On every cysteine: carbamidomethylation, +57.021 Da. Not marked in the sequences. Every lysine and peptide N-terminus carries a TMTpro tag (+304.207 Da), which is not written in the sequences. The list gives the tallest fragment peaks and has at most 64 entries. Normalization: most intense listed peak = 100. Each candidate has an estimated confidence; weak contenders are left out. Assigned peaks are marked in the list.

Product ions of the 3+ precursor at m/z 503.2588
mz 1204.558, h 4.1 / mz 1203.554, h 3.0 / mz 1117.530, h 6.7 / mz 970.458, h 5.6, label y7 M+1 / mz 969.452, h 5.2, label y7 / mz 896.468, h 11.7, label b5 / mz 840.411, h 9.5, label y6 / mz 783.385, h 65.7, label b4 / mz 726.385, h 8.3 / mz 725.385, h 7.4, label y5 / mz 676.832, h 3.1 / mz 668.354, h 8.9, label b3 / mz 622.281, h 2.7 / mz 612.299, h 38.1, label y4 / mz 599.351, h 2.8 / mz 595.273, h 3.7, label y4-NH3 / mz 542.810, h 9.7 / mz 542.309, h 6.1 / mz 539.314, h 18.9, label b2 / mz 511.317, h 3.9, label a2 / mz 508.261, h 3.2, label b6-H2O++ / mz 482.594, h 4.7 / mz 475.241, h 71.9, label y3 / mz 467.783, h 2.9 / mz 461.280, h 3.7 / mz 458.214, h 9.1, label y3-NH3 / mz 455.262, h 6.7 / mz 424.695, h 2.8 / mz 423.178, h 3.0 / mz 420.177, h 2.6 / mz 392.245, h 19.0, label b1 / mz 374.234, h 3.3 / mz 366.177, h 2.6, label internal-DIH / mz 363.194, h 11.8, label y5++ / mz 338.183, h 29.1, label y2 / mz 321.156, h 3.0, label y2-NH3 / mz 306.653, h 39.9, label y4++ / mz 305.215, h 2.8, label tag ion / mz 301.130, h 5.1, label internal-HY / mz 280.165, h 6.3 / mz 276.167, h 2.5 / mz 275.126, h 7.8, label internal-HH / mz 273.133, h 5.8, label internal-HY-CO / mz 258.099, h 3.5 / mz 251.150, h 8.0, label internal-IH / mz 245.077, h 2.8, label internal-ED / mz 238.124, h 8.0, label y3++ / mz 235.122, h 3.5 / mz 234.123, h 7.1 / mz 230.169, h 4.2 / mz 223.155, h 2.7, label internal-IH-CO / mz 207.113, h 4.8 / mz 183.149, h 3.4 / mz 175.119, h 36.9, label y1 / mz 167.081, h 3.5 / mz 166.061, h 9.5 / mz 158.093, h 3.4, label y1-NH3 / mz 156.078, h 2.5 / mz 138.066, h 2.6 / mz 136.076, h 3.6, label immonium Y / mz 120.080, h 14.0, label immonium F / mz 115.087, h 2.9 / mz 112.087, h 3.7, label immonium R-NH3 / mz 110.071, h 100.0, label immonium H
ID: SFEDIHHYR
Chance of being right: 0.99
Mods: only the fixed ones
Molecular formula: C62[13C]7H99N17[15N]2O19
Precursor error: +0.4 ppm
Intensity explained: 81%
Backbone bonds with an ion: 8 of 8
Protein: GTPase KRas (KRAS, P01116)
Species: Homo sapiens
Precursor neutral mass: 1506.755 Da

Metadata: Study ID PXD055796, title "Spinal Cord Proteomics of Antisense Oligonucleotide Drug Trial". Material from Homo sapiens was analysed. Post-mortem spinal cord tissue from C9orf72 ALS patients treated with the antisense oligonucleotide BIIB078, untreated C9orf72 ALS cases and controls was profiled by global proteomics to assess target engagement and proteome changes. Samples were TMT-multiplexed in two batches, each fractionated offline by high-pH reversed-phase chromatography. Sample conditions: run type: fraction series; material: spinal cord tissue; extract: high-pH reversed-phase peptide fraction; fraction: 62. Digestion protease: trypsin. Fragmentation: HCD; instrument: Orbitrap Astral.